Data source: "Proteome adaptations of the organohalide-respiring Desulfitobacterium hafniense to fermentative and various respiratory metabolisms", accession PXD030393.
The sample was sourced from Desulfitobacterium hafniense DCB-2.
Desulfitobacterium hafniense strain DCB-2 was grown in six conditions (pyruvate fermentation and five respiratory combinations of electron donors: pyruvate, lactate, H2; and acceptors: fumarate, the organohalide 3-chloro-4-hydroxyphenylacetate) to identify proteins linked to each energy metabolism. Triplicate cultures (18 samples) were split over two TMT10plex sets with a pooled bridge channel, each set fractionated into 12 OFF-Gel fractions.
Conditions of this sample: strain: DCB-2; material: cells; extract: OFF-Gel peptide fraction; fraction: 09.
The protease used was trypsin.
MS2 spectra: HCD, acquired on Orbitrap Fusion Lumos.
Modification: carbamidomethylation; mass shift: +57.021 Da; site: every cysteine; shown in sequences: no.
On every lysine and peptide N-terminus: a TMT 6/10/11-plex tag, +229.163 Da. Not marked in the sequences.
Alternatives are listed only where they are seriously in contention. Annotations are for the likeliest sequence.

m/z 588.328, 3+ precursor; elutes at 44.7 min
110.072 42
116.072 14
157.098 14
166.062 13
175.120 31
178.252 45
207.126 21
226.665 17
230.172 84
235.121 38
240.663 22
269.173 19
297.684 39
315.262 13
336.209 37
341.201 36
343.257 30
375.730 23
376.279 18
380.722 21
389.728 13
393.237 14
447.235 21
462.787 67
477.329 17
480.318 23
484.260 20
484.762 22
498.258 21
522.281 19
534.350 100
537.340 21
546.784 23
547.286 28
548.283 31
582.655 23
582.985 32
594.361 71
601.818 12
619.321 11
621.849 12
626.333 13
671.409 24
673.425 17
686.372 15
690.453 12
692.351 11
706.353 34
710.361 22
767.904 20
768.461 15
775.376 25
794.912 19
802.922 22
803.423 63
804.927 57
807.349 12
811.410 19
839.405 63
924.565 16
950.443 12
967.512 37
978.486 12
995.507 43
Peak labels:
534.350: y3
230.172: intact tag
995.507: b6
110.072: Imm-H
967.512: y7-NH3
336.209: y4 2+
582.985: p-NH3 3+ M+1
547.286: b7 2+ M+1
671.409: y4
546.784: b7 2+
582.655: p-NH3 3+
375.730: y5-H2O 2+
484.762: y7-NH3 2+ M+1
498.258: b6 2+
484.260: y7-NH3 2+
376.279: y1
477.329: y2
768.461: y5
978.486: b6-NH3
Plausible peptides:
1) RYETSEPHGTK | 0.98
Chemical formula: C71[13C]8H125N19[15N]2O24
Monoisotopic mass: 1761.9415 Da
Bonds covered: 5 of 10
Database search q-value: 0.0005
Protein's organism: Desulfitobacterium hafniense
Precursor neutral mass: 1761.962 Da
Order not fixed by the main ion series: R1-E6